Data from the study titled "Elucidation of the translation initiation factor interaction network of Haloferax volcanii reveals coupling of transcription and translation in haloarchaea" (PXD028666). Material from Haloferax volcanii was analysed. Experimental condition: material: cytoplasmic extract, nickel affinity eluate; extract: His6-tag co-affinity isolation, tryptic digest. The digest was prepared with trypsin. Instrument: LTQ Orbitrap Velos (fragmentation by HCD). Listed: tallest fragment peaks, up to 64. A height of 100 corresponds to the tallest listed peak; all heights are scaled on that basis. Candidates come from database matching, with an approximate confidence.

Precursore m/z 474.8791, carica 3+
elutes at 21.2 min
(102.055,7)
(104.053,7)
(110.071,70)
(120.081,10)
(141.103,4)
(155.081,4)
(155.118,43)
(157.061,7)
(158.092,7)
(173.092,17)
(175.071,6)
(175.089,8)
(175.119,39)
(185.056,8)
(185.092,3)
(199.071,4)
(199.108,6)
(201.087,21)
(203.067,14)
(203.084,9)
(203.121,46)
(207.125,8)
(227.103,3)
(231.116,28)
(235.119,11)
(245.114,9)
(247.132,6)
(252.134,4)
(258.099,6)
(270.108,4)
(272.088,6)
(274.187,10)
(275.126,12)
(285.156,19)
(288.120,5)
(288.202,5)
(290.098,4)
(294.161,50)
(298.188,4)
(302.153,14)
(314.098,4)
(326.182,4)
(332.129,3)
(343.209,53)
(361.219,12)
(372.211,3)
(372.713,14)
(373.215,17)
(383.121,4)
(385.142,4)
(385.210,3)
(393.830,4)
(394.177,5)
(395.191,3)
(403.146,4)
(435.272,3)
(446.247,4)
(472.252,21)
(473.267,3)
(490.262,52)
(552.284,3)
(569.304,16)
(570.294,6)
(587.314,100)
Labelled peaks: {"y1 +R": 175.119, "y2 +V": 274.187, "y3 +S": 361.219, "y4 +E": 490.262, "y5 +P": 587.314, "y5^2": 294.161, "y7^2 +SD": 395.191, "b2 +VM": 231.116, "b3 +A": 302.153, "y1-17": 158.092, "y3-18": 343.209, "y4-18": 472.252, "y5-18": 569.304, "y5-17": 570.294, "y5-18^2": 285.156, "a2": 203.121, "internal AE-28": 173.092, "internal SD-28": 175.071, "internal MA-28": 175.089, "internal SD-18": 185.056, "internal PE-28": 199.108, "internal AE": 201.087, "internal SD": 203.067, "internal MA": 203.084, "internal PE": 227.103, "internal AES-18": 270.108, "internal SDS-18": 272.088, "internal AES": 288.120, "internal SDS": 290.098, "internal MAE": 332.129, "internal AESD": 403.146, "imm(E)": 102.055, "imm(M)": 104.053}
Likeliest peptide: VMAESDSDPESVR as its M+1 isotope 99%
PTMs: none; Elemental formula: C56H92N16O25S; Monoisotopic mass: 1420.6140 Da; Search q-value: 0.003; Stretches of unproven order: V1-M2, E4-D6, S7-D8